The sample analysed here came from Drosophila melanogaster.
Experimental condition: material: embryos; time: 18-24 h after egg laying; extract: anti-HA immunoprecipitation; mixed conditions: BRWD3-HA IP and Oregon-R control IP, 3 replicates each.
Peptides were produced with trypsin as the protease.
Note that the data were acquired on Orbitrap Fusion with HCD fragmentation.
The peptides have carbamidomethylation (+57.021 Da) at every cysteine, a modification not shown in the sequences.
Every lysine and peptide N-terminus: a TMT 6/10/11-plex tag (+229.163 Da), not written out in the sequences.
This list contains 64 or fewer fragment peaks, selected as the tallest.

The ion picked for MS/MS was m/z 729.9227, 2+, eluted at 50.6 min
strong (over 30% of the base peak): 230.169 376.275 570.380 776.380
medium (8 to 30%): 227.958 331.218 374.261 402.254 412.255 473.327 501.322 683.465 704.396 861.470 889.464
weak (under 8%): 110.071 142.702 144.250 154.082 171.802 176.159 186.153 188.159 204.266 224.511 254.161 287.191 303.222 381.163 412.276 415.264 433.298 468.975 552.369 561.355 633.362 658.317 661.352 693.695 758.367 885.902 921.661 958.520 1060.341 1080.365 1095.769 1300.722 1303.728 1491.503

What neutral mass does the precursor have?
It comes to 1457.831 Da, via (m/z − 1.00728) × 2.

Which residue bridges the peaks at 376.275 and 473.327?
Between the peaks lies a gap of 97.052, matching proline (P), for which the residue mass is 97.053.

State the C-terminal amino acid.
Lysine, K.

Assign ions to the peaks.
376.275 -> y1, 473.327 -> y2, 570.380 -> y3, 683.465 -> y4, 958.520 -> y6, 331.218 -> b1, 402.254 -> b2, 501.322 -> b3, 661.352 -> b4, 776.380 -> b5, 889.464 -> b6, 552.369 -> y3-H2O, 758.367 -> b5-H2O, 303.222 -> a1, 374.261 -> a2, 633.362 -> a4, 861.470 -> a6, 230.169 -> intact tag

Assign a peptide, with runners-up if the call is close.
TAVCDIPPK [99%]

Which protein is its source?
Tubulin beta-3 chain (betaTub60D, P08841), residues 357 to 365.

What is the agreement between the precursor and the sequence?
The expected m/z is 729.9232, making the error -0.6 ppm.

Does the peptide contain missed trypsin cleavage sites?
There are none.